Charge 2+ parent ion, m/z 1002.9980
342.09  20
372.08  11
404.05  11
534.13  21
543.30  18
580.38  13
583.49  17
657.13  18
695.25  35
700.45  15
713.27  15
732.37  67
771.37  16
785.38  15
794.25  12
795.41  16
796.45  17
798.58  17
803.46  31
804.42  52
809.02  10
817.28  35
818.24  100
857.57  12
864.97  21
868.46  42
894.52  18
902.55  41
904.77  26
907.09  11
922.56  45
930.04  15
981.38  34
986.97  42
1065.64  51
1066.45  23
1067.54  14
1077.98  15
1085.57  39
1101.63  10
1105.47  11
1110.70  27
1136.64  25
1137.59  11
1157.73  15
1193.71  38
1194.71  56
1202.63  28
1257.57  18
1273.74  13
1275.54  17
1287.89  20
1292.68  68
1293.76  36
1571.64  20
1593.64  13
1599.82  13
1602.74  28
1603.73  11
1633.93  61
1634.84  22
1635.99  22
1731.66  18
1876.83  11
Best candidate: AGAATPEDVGAYVASQLQEK, 99%
Modifications: none
Calculated monoisotopic mass: 2003.9800 Da
Mass error: +0.7 ppm
Share of listed intensity explained: 46%
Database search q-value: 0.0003
Source protein: Nitrate reductase alpha chain (narG, P42175)
Protein positions: 666-685
Measured neutral mass: 2003.981 Da
Stretches of unproven order: A1-G2, A3-T5, P6-D8, S15-K20
Fragment matches: b7-H2O at 580.38 | b8-H2O at 695.25 | b8 at 713.27 | y6 at 732.37 | y7-H2O at 785.38 | b9-NH3 at 795.41 | y7 at 803.46 | y15²⁺ at 817.28 | y17-H2O²⁺ at 894.52 | y8 at 902.55 | b11-H2O at 922.56 | y9 at 1065.64 | y9 13C at 1066.45 | b12-H2O at 1085.57 | y10 at 1136.64 | y10 13C at 1137.59 | y11 at 1193.71 | b13 at 1202.63 | b14 at 1273.74 | y12 at 1292.68 | y12 13C at 1293.76 | y15 at 1633.93 | y15 13C at 1634.84 | y18 at 1876.83

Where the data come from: Taxonomy: Bacillus subtilis subsp. subtilis str. 168. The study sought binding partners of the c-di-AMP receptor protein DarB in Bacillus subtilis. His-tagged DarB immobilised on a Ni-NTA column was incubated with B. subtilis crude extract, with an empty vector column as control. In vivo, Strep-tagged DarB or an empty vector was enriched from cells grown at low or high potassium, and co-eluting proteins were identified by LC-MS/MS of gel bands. Conditions of this sample: strain: 168; material: affinity pull-down eluate; extract: SDS-PAGE gel band, in-gel trypsin digest. Cleaved with trypsin. Acquired with CID fragmentation. MS2 resolution: low (0.5 m/z tolerance).